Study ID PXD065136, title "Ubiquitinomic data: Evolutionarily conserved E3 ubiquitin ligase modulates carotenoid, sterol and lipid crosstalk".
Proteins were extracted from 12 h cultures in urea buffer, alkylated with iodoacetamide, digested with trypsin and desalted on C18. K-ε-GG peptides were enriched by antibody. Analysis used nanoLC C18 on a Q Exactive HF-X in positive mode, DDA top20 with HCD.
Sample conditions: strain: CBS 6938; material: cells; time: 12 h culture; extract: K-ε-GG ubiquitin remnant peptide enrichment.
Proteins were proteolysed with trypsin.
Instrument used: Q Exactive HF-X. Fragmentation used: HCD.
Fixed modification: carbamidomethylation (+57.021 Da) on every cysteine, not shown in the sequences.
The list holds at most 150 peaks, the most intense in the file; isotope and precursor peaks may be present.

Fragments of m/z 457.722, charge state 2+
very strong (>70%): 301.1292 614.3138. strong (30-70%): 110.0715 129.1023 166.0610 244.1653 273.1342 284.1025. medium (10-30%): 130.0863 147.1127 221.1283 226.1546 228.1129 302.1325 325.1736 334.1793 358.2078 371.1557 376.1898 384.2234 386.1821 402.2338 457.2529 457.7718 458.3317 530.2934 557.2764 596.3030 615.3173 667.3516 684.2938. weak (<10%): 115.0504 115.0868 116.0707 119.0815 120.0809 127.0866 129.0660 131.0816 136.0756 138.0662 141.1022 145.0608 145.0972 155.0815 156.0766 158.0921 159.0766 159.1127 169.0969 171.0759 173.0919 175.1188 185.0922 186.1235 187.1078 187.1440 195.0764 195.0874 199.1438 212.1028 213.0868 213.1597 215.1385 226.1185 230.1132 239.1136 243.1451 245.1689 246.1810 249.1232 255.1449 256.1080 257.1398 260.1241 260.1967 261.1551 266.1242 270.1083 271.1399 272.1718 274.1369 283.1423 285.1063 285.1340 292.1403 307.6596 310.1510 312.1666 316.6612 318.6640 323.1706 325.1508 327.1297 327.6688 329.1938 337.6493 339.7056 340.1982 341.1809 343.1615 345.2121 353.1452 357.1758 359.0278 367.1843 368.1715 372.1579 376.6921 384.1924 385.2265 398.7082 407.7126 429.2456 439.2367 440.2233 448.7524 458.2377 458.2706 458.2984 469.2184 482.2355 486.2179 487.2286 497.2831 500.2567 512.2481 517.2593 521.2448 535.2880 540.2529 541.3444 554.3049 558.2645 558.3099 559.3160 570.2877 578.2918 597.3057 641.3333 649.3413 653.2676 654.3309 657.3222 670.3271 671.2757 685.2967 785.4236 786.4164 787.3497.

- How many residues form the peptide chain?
  Length: 8 residues.

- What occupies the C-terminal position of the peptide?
  It is lysine (K).

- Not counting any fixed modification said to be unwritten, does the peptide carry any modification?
  No, none.

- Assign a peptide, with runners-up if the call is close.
  YHPDGTPK, 99%

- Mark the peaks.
  110.0715 -> imm(H), 129.1023 -> y1-H2O, 130.0863 -> y1-NH3, 131.0816 -> int. GT-CO, 136.0756 -> imm(Y), 147.1127 -> y1, 159.0766 -> int. GT, 185.0922 -> int. PD-CO, 213.0868 -> int. PD, 226.1546 -> y2-H2O, 244.1653 -> y2, 245.1689 -> y2 M+1, 270.1083 -> int. PDG, 273.1342 -> a2, 274.1369 -> a2 M+1, 301.1292 -> b2, 302.1325 -> b2 M+1, 307.6596 -> y6^2+, 345.2121 -> y3, 367.1843 -> y7-H2O^2+, 371.1557 -> int. PDGT, 372.1579 -> int. PDGT M+1, 376.1898 -> y7^2+, 376.6921 -> y7^2+ M+1, 384.2234 -> y4-H2O, 385.2265 -> y4-H2O M+1, 402.2338 -> y4, 517.2593 -> y5, 596.3030 -> y6-H2O, 597.3057 -> y6-H2O M+1, 614.3138 -> y6, 615.3173 -> y6 M+1, 653.2676 -> b6-H2O, 671.2757 -> b6

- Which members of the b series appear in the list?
  b2 and b6.

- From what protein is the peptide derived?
  RNA recognition motif domain (A0A0F7SS13), residues 272 to 279.